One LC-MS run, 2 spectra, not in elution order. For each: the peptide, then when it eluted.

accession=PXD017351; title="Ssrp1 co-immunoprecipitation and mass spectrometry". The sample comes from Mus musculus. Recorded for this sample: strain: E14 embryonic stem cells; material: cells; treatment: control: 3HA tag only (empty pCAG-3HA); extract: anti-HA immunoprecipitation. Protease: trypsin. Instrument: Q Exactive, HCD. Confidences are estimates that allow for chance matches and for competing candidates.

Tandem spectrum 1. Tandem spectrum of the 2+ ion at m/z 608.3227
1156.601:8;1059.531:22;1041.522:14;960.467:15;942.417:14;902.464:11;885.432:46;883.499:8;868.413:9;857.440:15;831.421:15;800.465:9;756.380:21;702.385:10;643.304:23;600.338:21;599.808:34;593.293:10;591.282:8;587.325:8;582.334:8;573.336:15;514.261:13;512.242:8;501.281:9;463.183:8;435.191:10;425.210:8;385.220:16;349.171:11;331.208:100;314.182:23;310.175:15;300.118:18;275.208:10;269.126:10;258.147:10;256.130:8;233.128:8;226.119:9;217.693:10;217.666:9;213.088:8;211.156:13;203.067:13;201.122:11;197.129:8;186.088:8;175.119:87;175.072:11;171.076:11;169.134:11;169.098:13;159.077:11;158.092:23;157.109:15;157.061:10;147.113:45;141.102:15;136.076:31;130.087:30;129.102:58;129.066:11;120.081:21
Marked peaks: 331.208 y2, 175.119 y1, 885.432 b7, 599.808 precursor-NH3++, 643.304 b5, 314.182 y2-NH3, 158.092 y1-NH3, 1059.531 y8, 385.220 b3, 831.421 y6, 857.440 a7, 573.336 y4, 960.467 y7, 157.109 y1-H2O, 1041.522 b8, 514.261 b4, 702.385 y5, 868.413 b7-NH3
Proposed peptides:
1) RVEEELEK[Formyl]R, probability 0.90
Retention time: 13.6 min

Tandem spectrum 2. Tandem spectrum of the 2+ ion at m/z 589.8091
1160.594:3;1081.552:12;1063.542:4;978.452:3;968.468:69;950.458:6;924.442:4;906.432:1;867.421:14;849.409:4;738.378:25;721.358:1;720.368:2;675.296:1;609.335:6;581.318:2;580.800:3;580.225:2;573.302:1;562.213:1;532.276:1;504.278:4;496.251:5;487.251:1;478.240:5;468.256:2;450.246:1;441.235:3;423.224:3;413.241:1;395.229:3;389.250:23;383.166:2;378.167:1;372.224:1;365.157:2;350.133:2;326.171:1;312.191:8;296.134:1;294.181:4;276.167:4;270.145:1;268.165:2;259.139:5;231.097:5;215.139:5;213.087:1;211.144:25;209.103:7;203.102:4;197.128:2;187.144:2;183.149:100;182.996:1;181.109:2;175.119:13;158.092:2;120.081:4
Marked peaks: 183.149 a2, 968.468 y8, 211.144 b2, 738.378 y6, 389.250 y3, 867.421 y7, 175.119 y1, 1081.552 y9, 312.191 b3, 950.458 y8-H2O, 231.097 int(TE), 215.139 int(IT), 259.139 y2-NH3, 294.181 b3-H2O, 849.409 y7-H2O, 120.081 F immonium, 504.278 y4, 276.167 y2, 1063.542 y9-H2O, 203.102 int(TE-CO), 580.800 precursor-H2O++, 441.235 b4, 423.224 b4-H2O, 720.368 y6-H2O, 350.133 int(FSD), 158.092 y1-NH3, 187.144 int(IT-CO), 197.128 int(IT-H2O), 372.224 y3-NH3, 721.358 y6-NH3, 213.087 int(TE-H2O), 378.167 int(TEF), 573.302 y5-H2O, 487.251 y4-NH3, 532.276 y9-H2O++, 413.241 a4
Proposed peptides:
1) PITEFSDITR, probability 0.99
Retention time: 27.8 min